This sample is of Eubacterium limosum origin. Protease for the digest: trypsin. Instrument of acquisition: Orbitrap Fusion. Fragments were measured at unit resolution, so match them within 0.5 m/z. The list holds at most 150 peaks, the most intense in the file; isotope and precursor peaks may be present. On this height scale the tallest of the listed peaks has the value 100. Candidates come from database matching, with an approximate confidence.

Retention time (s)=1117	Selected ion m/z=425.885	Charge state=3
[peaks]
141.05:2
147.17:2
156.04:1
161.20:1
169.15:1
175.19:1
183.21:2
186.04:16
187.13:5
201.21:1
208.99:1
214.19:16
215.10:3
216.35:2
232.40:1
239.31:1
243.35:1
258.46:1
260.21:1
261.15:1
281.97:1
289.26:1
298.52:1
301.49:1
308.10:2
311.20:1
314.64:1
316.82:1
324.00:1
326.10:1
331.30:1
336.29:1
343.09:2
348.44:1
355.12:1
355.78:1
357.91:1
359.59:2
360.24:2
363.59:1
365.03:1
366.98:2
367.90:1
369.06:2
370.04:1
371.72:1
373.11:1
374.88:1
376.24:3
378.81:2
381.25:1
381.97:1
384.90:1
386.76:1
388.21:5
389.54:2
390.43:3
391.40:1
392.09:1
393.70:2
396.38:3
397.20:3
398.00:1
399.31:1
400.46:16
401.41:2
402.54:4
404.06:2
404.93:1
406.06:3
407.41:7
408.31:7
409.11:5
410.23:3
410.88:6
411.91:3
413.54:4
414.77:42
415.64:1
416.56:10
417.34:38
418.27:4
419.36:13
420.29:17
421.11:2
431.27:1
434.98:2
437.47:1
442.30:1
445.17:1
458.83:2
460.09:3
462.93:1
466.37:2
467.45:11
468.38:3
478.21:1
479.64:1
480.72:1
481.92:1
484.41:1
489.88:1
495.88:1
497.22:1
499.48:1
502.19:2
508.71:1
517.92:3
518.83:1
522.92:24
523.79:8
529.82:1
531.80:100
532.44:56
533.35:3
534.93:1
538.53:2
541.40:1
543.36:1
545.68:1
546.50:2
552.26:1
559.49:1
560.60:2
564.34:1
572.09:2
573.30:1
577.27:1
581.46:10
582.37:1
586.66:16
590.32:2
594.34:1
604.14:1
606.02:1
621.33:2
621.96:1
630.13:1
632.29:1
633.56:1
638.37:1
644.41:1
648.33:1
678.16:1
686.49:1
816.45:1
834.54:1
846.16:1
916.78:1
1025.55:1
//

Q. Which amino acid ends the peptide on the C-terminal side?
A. The residue is lysine (K).

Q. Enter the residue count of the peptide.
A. Length: 11 residues.

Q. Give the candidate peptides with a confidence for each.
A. NVEVSDEEVKK (good)

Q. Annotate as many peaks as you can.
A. [(417.34, "y(7)++"), (467.45, "y(8)++ +V"), (531.80, "y(9)++ +E"), (581.46, "y(10)++ +V"), (214.19, "b(2) +NV"), (522.92, "y(9)-H2O++"), (186.04, "a(2)"), (420.29, "precursor-H2O+++")]

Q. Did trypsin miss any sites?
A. 1 (after K10).

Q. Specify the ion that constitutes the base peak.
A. The ion y(9)++ accounts for m/z 531.80: the last 9 residues (EVSDEEVKK), charge 2+.

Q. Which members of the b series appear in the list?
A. b2.